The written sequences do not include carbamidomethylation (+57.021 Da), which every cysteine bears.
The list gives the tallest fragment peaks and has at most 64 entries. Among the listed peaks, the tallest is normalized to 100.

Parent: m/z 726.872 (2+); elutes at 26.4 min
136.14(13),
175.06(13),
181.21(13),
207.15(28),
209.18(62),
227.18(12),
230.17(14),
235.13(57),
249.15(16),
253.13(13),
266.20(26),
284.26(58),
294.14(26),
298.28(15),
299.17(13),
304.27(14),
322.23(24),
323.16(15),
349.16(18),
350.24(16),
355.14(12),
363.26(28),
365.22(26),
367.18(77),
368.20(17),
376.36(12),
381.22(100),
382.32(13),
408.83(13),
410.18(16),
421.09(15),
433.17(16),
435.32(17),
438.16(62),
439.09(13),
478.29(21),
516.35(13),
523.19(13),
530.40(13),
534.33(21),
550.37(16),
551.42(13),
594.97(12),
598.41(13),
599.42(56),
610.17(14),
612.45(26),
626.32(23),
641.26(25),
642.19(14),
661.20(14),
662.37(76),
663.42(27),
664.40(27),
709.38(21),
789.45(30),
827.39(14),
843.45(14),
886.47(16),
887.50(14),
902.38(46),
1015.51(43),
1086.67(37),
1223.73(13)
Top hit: TQHAILYMNPHK
Match probability: 99%
Formula: C65H101N19O17S; Theoretical neutral mass: 1451.7344 Da; Matched intensity: 47%; Cleavages seen: 8 of 11; Protein match: ATP-dependent RNA helicase DHX29 (DHX29, Q7Z478); Residues: 833-844; Neutral mass: 1451.729 Da
Peaks accounted for:
136.14(13) = Y immonium,
175.06(13) = ?,
181.21(13) = ?,
207.15(28) = ?,
209.18(62) = ?,
227.18(12) = ?,
230.17(14) = b2,
235.13(57) = ?,
249.15(16) = ?,
253.13(13) = ?,
266.20(26) = y2-18,
284.26(58) = y2,
294.14(26) = ?,
298.28(15) = ?,
299.17(13) = ?,
304.27(14) = ?,
322.23(24) = ?,
323.16(15) = ?,
349.16(18) = b3-18,
350.24(16) = ?,
355.14(12) = ?,
363.26(28) = y3-18,
365.22(26) = ?,
367.18(77) = b3,
368.20(17) = b3+i,
376.36(12) = ?,
381.22(100) = y3,
382.32(13) = y3+i,
408.83(13) = ?,
410.18(16) = a4,
421.09(15) = b4-17,
433.17(16) = ?,
435.32(17) = ?,
438.16(62) = b4,
439.09(13) = b4+i,
478.29(21) = y4-17,
516.35(13) = ?,
523.19(13) = ?,
530.40(13) = ?,
534.33(21) = b5-17,
550.37(16) = ?,
551.42(13) = ?,
594.97(12) = ?,
598.41(13) = ?,
599.42(56) = ?,
610.17(14) = ?,
612.45(26) = y10^2,
626.32(23) = y5,
641.26(25) = ?,
642.19(14) = ?,
661.20(14) = ?,
662.37(76) = ?,
663.42(27) = ?,
664.40(27) = ?,
709.38(21) = ?,
789.45(30) = y6,
827.39(14) = b7,
843.45(14) = ?,
886.47(16) = ?,
887.50(14) = ?,
902.38(46) = y7,
1015.51(43) = y8,
1086.67(37) = y9,
1223.73(13) = y10

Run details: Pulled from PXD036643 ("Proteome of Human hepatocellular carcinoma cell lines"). The sample analysed here came from Homo sapiens. Experimental condition: run type: fraction series; strain: HCCLM3; material: cultured cells; health: hepatocellular carcinoma; medium: DMEM with 10% fetal bovine serum; extract: whole-cell lysate tryptic peptides, high-pH reversed-phase fractionated; fraction: 5. The peptides come from proteins digested with trypsin. Mass spectrometer Q Exactive HF, fragmentation HCD. Fragment masses are of low resolution, good to about 0.5 m/z.